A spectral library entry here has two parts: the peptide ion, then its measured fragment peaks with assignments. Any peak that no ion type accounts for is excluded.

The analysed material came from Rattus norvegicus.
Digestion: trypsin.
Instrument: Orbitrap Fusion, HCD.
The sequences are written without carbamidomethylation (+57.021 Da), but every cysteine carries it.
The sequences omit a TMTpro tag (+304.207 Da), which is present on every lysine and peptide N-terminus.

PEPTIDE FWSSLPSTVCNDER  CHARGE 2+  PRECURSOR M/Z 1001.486
120.081;4 <immonium F>
158.092;5 <y1-NH3>
175.119;42 <y1>
286.151;5 <y2-H2O>
287.135;8 <y2-NH3>
304.161;100 <y2>
305.214;33 <tag ion>
385.208;4 <int SSLP>
390.108;7 <int CND>
419.188;4 <y3>
424.288;46 <a1>
452.282;79 <b1>
533.231;6 <y4>
610.366;10 <a2>
638.361;20 <b2>
676.234;7 <y5-NH3>
693.261;8 <y5>
697.397;6 <a3>
725.393;19 <b3>
784.431;9 <a4>
792.329;6 <y6>
794.414;18 <b4-H2O>
812.425;37 <b4>
893.378;5 <y7>
897.514;9 <a5>
907.498;12 <b5-H2O>
925.509;33 <b5>
980.408;4 <y8>
1059.451;5 <y9-H2O>
1060.436;8 <y9-NH3>
1077.461;57 <y9>
1190.544;10 <y10>
1277.578;15 <y11>
1364.611;23 <y12>
1550.688;23 <y13>
ID confidence: 0.99

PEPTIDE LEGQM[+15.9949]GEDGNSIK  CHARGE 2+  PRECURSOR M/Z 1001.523
305.214;39 <tag ion>
390.303;27 <a1>
418.298;63 <b1>
451.320;100 <y1>
519.346;8 <a2>
547.341;49 <b2>
564.403;22 <y2>
604.362;18 <b3>
651.435;26 <y3>
704.426;24 <a4>
732.421;39 <b4>
765.479;7 <y4>
815.457;13 <b5-CH4SO>
822.500;51 <y5>
872.479;5 <b6-CH4SO>
879.457;7 <b5>
937.527;17 <y6>
969.524;94 <parent-CH4SO++>
992.518;6 <parent-H2O++>
1065.518;4 <b7>
1066.569;4 <y7>
1116.548;33 <b8-CH4SO>
1123.590;15 <y8>
1180.546;9 <b8>
1206.627;10 <y9-CH4SO>
1287.613;6 <b10-CH4SO>
1374.650;7 <b11-CH4SO>
1391.708;11 <y11-CH4SO>
1487.728;4 <b12-CH4SO>
1520.751;4 <y12-CH4SO>
ID confidence: 0.99

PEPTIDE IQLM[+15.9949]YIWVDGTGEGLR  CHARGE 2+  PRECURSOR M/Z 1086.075
136.076;3 <immonium Y>
158.092;5 <y1-NH3>
159.091;5 <immonium W>
175.119;20 <y1>
305.214;30 <tag ion>
328.198;6 <y3-NH3>
345.224;24 <y3>
390.303;36 <a1>
418.298;52 <b1>
474.267;3 <y4>
518.362;6 <a2>
531.288;7 <y5>
546.357;38 <b2>
615.308;3 <y6-NH3>
631.445;7 <a3>
659.441;21 <b3>
672.331;4 <y7-NH3>
689.357;100 <y7>
742.478;11 <b4-CH4SO>
804.384;8 <y8>
806.477;7 <b4>
903.453;4 <y9>
904.455;5 <y9 iso1>
905.541;7 <b5-CH4SO>
969.540;4 <b5>
1018.625;6 <b6-CH4SO>
1054.080;3 <parent-CH4SO++>
1089.532;11 <y10>
1202.616;5 <y11>
1365.676;4 <y12>
1366.681;6 <y12 iso1>
1448.713;5 <y13-CH4SO>
1561.804;3 <y14-CH4SO>
ID confidence: 0.99